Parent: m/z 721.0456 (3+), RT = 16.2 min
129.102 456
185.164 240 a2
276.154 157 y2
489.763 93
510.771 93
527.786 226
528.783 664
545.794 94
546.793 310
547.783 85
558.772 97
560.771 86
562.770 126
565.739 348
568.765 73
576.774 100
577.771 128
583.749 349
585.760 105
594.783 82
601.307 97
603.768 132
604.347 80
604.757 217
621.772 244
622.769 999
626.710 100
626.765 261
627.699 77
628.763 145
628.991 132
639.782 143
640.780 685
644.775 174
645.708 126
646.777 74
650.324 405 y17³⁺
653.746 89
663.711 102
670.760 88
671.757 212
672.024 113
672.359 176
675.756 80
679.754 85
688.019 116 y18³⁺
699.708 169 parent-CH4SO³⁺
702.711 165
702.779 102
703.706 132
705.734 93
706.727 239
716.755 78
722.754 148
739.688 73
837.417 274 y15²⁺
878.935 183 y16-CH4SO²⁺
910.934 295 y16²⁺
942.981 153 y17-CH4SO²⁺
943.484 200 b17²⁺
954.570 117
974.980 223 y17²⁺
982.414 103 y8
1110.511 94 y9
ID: VIKM[+15.9949]GVAAHKKSHEESHKE - 0.90
PTMs: oxidation on M4; Formula: C92H153N29O29S; Calculated mass: 2160.1110 Da; Precursor mass error: +1.8 ppm; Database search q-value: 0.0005; Protein match: Protein S100-A8 (S100A8, P05109); Protein positions: 75-93

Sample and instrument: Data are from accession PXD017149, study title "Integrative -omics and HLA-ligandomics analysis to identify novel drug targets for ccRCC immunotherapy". The sample was obtained from Homo sapiens. The sample: material: tumor tissue; clinical group: clear cell renal cell carcinoma; extract: HLA class II peptides (Tü39 and L243 immunoprecipitation). No enzymatic digestion preceded the measurement of these peptides. MS/MS on LTQ Orbitrap, fragmentation by HCD.